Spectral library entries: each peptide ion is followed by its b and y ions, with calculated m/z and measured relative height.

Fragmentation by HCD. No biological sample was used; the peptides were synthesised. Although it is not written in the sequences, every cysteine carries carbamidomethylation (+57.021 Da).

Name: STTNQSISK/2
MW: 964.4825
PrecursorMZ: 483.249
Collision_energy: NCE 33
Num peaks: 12
147.113 53 y(1)
189.087 39 b(2)
234.145 71 y(2)
347.229 21 y(3)
389.209 4 y(7)++
404.178 3 b(4)
434.261 45 y(4)
439.733 3 y(8)++
562.320 24 y(5)
676.362 62 y(6)
777.410 100 y(7)
878.458 4 y(8)

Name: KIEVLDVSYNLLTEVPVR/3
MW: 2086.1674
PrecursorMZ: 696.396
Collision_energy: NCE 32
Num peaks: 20
175.119 8 y(1)
242.186 2 b(2)
371.240 34 y(3)
399.242 1 b(7)++
442.758 2 b(8)++
470.309 42 y(4)
581.311 5 b(10)++
583.381 9 b(5)
599.351 33 y(5)
637.853 8 b(11)++
698.408 11 b(6)
700.399 100 y(6)
797.477 14 b(7)
813.483 49 y(7)
884.509 14 b(8)
926.567 8 y(8)
1040.610 7 y(9)
1047.572 8 b(9)
1161.615 21 b(10)
1274.699 7 b(11)

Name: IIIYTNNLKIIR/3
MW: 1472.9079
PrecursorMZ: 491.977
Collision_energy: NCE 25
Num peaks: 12
175.119 1 y(1)
227.175 16 b(2)
340.259 1 b(3)
401.287 2 y(3)
435.780 2 y(7)++
486.303 13 y(8)++
529.382 2 y(4)
567.835 34 y(9)++
624.377 100 y(10)++
680.919 10 y(11)++
870.552 1 y(7)
971.600 4 y(8)